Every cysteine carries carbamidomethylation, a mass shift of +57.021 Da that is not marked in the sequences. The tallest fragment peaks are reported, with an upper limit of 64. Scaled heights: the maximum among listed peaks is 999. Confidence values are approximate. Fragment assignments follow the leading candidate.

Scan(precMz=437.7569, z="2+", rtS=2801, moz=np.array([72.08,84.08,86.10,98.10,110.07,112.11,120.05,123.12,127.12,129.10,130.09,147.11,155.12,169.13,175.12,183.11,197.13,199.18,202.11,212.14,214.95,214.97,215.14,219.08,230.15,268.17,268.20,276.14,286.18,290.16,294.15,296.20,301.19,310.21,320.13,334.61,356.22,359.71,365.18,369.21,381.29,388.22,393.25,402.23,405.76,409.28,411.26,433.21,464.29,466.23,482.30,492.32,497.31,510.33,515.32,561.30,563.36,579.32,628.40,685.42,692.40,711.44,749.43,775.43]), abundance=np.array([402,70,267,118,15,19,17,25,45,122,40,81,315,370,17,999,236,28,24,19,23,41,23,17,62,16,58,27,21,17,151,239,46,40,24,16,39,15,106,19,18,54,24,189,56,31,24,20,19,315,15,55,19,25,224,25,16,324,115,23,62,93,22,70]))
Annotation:
- y1 +K, 147.11
- y2 +M[Oxidation], 294.15
- y3 +A, 365.18
- y4 +T, 466.23
- y5 +I, 579.32
- y5++, 290.16
- y6 +L, 692.40
- y7 +G, 749.43
- b2 +[Delta:H(2)C(2)]-VG, 183.11
- b3 +L, 296.20
- b4 +I, 409.28
- b5 +T, 510.33
- y1-H2O, 129.10
- y1-NH3, 130.09
- y2-CH4SO, 230.15
- y2-H2O, 276.14
- y3-CH4SO, 301.19
- y4-CH4SO, 402.23
- y5-CH4SO, 515.32
- y5-H2O, 561.30
- y6-CH4SO, 628.40
- y7-CH4SO, 685.42
- b5-H2O, 492.32
- b6-H2O, 563.36
- a1, 98.10
- a2, 155.12
- a3, 268.20
- a4, 381.29
- prec-CH4SO++, 405.76
- int(IT-H2O), 197.13
- int(IT), 215.14
- int(AM[Oxidation]), 219.08
- int(ITA-H2O), 268.17
- int(ITA), 286.18
- int(TAM[Oxidation]), 320.13
- int(ITAM[Oxidation]), 433.21
- immonium V, 72.08
- immonium K-NH3, 84.08
- immonium L/I, 86.10
Interpretation: [Delta:H(2)C(2)]-VGLITAM[Oxidation]K
Estimated confidence: 80%
Other possibilities: none found
Neutral mass: 873.499 Da

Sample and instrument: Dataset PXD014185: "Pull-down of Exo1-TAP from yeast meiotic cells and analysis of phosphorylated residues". Organism of origin: Saccharomyces cerevisiae. The sample was digested using trypsin. Spectra from Q Exactive HF-X, fragmentation method HCD.